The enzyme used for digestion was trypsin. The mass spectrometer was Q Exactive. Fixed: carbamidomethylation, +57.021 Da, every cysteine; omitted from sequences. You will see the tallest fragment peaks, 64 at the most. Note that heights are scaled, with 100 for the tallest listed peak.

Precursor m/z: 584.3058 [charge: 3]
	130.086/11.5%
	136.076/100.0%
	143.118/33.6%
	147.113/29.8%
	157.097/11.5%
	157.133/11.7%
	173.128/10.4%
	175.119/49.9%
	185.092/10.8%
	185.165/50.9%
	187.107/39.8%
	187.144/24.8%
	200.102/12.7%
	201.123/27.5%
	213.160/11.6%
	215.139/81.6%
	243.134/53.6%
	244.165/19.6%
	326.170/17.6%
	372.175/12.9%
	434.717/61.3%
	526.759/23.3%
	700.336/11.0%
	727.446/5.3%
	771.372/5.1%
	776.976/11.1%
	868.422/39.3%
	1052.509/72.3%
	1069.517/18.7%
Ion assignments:
157.097 → internal PS-CO
175.119 → y1
185.092 → internal PS
187.107 → internal VS
215.139 → a2
243.134 → b2
372.175 → b3
434.717 → y8^2
526.759 → y10^2
700.336 → y6
771.372 → y7
868.422 → y8
1052.509 → y10
Peptide matches:
1. LEEITLPSPADVSSHR - highly likely, 90%
Modified residues: none; Theoretical neutral mass: 1749.8897 Da; Precursor mass error: +3.3 ppm; Share of listed intensity explained: 54%; Backbone bonds with an ion: 7 of 15; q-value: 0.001; Precursor neutral mass: 1749.896 Da; Order not fixed by the main ion series: L1-E2, I4-L6, P7-S8, D11-H15